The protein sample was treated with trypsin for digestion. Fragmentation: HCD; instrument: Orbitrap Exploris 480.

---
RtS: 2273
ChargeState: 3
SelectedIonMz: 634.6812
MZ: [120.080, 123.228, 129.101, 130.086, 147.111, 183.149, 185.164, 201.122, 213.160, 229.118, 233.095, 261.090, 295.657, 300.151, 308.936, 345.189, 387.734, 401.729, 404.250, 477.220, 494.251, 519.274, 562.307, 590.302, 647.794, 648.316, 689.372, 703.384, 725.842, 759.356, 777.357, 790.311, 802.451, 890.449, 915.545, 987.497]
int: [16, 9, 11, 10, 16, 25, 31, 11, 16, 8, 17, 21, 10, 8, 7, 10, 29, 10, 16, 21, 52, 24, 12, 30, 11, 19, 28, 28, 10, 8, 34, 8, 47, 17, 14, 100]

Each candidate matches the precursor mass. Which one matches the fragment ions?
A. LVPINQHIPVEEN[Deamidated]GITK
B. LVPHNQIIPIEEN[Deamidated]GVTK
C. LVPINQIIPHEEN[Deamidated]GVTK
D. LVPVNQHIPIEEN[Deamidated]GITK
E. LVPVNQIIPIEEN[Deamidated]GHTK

Chosen: B (LVPHNQIIPIEEN[Deamidated]GVTK).

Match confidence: 98%
Peaks accounted for: 147.11 y1, 404.25 y4, 519.27 y5, 648.32 y6, 777.36 y7, 890.45 y8, 987.50 y9, 494.25 y9^2, 213.16 b2, 689.37 b6, 345.19 b6^2, 802.45 b7, 401.73 b7^2, 915.55 b8, 129.10 y1-H2O, 130.09 y1-NH3, 759.36 y7-H2O, 185.16 a2, 201.12 VT internal, 477.22 PHNQ internal, 590.30 PHNQI internal, 703.38 PHNQII internal